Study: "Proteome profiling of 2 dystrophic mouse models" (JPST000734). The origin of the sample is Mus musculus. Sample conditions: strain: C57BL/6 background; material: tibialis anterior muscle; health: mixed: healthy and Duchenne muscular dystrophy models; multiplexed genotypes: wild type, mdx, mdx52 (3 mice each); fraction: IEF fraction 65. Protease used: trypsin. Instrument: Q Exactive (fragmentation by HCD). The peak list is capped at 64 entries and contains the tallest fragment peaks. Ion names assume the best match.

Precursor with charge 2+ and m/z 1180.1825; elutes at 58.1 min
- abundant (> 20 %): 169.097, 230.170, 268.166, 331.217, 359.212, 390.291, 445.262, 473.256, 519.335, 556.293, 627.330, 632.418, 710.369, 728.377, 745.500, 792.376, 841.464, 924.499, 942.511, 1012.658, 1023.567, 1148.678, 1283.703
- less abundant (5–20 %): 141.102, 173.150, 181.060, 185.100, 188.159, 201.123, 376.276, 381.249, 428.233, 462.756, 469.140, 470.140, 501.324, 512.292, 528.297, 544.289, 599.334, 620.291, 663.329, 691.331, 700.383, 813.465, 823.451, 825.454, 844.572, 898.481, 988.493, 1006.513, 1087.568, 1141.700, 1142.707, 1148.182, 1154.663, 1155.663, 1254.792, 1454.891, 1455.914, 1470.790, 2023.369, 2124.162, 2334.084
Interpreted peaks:
230.17	intact tag
268.17	internal PAV
331.22	a1
359.21	b1
376.28	y1
381.25	internal PAVI
445.26	a2
473.26	b2
501.32	y2-H2O
519.34	y2
556.29	b3-CH4SO
620.29	b3
627.33	b4-CH4SO
632.42	y3
663.33	a4
691.33	b4
728.38	b5-CH4SO
745.50	y4
792.38	b5
841.46	b6-CH4SO
844.57	y5
942.51	b7-CH4SO
988.49	b7-H2O
1006.51	b7
1012.66	y7
1087.57	b8-H2O
1141.70	y8
1148.18	parent-CH4SO++
1148.68	parent-CH4SO++ isotope
1154.66	b9-CH4SO
1155.66	b9-CH4SO isotope
1254.79	y9
1283.70	b10-CH4SO
1454.89	y11
Best match: (+229.16)-ENM(+15.99)ATLTVLEPAVIIE(+14.02)K(+229.16) - fairly confident, 90%
PTMs: a TMT 6/10/11-plex tag on the N-terminus, oxidation on M3, methylation on E16 and a TMT 6/10/11-plex tag on K17 | Calculated mass: 2358.3486 Da | Mass error: +0.8 ppm | Backbone bonds with an ion: 15 of 16 | Residues whose order the peaks leave open: P11-A12